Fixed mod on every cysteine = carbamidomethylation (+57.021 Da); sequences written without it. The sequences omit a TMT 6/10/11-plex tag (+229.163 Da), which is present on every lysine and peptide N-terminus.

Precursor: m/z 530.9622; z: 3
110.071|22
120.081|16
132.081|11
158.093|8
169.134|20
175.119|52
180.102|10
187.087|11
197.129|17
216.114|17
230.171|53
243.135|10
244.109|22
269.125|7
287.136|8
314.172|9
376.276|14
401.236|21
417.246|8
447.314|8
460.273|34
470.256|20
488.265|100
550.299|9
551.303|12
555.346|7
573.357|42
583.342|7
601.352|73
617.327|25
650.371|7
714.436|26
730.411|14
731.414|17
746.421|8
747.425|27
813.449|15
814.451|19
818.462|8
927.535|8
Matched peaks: y1-NH3 = 158.093; y1 = 175.119; tag ion = 230.171; LE internal = 243.135; y2-NH3 = 287.136; LEA internal = 314.172; b2 = 401.236; y3 = 417.246; a3 = 460.273; b3-H2O = 470.256; b3 = 488.265; a4 = 573.357; b4-H2O = 583.342; b4 = 601.352; y5 = 617.327; b5 = 714.436; y6 = 730.411; y7-CH4SO = 813.449
Putative IDs:
- GNSIIM(+15.99)LEALER (99%)
Elemental formula: C65[13C]4H120N17[15N]O22S
Calculated mass: 1589.8650 Da
Intensity explained: 64%
Bonds covered: 8 of 11
Residues whose order the peaks leave open: G1-N2, E8-A9, L10-E11

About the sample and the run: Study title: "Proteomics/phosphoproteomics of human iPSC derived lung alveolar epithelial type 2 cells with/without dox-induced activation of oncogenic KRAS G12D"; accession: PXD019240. The sample was prepared from Homo sapiens. Experimental condition: strain: iPSC line with NKX2-1 GFP and SFTPC tdTomato reporters; material: iPSC-derived alveolar epithelial type 2 cells; genotype: doxycycline-inducible KRAS G12D in AAVS1; extract: whole proteome; tmt mix: doxycycline vs vehicle. Peptides were produced with trypsin as the protease. Instrument used: Q Exactive HF-X. Fragments with a clear isotope pattern were recalculated as singly charged ions.